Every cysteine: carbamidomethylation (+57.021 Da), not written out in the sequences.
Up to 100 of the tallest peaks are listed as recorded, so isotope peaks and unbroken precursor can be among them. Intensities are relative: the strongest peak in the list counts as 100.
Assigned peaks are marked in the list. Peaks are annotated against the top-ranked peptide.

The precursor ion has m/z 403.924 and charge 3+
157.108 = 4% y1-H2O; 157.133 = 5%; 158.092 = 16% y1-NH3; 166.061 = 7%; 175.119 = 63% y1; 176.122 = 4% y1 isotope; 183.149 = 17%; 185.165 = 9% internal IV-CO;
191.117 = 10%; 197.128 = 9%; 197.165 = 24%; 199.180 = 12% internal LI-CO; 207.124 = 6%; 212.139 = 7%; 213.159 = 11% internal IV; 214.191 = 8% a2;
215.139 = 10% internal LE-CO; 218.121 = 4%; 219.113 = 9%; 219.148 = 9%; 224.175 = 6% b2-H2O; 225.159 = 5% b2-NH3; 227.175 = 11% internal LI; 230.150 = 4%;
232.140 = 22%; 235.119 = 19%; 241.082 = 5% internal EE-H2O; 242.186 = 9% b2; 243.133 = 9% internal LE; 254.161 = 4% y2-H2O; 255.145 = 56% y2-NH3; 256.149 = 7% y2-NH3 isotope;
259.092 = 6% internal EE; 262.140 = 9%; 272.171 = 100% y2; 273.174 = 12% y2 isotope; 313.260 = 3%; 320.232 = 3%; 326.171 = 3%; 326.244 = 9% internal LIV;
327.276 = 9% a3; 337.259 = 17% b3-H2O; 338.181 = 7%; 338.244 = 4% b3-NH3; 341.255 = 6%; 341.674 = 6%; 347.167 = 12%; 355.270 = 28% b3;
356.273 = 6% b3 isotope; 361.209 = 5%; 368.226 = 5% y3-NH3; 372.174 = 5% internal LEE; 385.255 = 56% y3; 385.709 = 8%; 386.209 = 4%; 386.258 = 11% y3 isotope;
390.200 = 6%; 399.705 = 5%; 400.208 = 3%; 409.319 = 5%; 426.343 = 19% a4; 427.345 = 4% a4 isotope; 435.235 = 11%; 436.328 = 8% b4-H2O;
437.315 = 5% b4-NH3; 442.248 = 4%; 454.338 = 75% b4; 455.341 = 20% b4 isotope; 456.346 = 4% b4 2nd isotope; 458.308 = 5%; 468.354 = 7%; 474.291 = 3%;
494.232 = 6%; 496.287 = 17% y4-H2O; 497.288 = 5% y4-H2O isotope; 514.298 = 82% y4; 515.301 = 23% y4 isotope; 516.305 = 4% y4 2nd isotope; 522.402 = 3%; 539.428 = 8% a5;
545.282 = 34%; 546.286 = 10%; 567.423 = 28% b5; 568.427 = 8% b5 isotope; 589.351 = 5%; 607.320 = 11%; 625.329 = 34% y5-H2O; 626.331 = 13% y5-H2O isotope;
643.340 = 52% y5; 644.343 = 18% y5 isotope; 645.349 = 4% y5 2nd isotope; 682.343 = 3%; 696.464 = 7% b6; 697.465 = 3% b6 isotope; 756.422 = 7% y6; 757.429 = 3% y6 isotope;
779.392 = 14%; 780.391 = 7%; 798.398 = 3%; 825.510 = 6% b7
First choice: KLIVLEELPR, probability 99%
Molecular formula: C56H100N14O15
Share of listed intensity explained: 73%
Cleavages seen: 8 of 9
Taxon: Ruegeria pomeroyi
Observed mass: 1208.750 Da
Order taken from the database: K1-L2

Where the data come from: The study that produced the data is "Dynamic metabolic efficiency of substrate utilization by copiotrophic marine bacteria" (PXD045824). The study's record names Alteromonas macleodii and Ruegeria pomeroyi DSS-3. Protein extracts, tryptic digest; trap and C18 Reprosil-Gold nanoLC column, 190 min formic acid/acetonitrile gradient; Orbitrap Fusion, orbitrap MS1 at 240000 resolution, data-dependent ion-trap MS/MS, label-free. Sample details: strain: DSS-3; material: cells; medium: glucose + acetate. Protein cleavage by trypsin. Instrument for these spectra: Orbitrap Fusion.